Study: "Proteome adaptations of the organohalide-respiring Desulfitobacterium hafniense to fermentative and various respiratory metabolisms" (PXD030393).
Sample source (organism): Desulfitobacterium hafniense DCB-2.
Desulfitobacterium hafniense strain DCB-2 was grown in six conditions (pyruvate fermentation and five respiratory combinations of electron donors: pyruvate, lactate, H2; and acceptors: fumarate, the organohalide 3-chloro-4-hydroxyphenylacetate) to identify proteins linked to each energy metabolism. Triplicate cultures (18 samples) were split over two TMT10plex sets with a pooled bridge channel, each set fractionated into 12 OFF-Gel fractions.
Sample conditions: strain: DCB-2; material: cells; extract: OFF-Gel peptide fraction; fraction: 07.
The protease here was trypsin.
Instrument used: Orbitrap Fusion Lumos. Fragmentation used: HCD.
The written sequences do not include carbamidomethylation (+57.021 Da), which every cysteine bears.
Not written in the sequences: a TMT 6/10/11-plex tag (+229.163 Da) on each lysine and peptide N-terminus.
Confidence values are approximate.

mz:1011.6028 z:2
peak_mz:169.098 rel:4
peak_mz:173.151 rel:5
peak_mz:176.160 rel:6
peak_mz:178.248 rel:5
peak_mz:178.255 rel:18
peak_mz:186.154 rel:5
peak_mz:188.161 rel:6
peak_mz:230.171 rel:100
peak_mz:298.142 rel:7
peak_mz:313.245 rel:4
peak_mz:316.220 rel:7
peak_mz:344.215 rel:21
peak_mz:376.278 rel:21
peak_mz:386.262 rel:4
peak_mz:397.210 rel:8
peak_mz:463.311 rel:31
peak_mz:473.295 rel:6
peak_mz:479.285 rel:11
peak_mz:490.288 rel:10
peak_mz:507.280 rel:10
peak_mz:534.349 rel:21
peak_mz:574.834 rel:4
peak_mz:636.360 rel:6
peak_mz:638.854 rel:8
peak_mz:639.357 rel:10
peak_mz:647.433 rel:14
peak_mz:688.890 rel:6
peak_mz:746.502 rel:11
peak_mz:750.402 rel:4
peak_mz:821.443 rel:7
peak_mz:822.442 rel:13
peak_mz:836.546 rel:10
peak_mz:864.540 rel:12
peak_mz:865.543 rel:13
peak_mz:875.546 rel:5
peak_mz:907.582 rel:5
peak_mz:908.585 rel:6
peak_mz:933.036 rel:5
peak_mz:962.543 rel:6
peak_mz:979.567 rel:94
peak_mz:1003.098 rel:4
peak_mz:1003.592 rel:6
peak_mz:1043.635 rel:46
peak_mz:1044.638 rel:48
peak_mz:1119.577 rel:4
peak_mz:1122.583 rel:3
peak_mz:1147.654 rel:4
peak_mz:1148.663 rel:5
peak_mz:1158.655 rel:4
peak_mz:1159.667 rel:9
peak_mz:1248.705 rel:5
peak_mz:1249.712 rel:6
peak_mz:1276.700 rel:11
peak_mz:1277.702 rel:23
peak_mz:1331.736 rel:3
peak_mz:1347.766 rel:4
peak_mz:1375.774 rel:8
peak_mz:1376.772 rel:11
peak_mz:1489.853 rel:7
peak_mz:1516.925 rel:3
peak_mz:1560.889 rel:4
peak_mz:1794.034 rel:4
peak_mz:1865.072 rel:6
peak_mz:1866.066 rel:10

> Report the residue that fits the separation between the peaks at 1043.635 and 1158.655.
The residue mass of aspartate (D) is 115.027, which matches the gap of 115.020.

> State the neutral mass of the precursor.
2021.191 Da, the result of (m/z minus 1.00728) times 2.

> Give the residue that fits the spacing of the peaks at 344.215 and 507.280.
The gap comes to 163.065. The residue that fits is tyrosine (Y), residue mass 163.063.

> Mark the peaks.
- 376.278: y1
- 463.311: y2
- 534.349: y3
- 647.433: y4
- 746.502: y5
- 875.546: y6
- 1043.635: y8
- 1158.655: y9
- 344.215: b1
- 507.280: b2
- 864.540: b3
- 979.567: b4
- 1147.654: b6
- 1276.700: b7
- 638.854: b7^2+
- 1375.774: b8
- 962.543: b4-17
- 316.220: a1
- 479.285: a2
- 836.546: a3
- 1248.705: a7
- 1347.766: a8
- 1003.098: p-17^2+
- 169.098: internal-PA
- 298.142: internal-PAQ[Deamidated]
- 397.210: internal-PAQ[Deamidated]V
- 473.295: internal-KD
- 636.360: internal-YKD
- 230.171: whole tag
- 639.357: b7^2+ isotope
- 865.543: b3 isotope
- 1003.592: p-17^2+ isotope
- 1044.638: y8 isotope
- 1148.663: b6 isotope
- 1249.712: a7 isotope
- 1376.772: b8 isotope

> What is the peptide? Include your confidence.
1. NYKDPAQ[Deamidated]VLASK 99%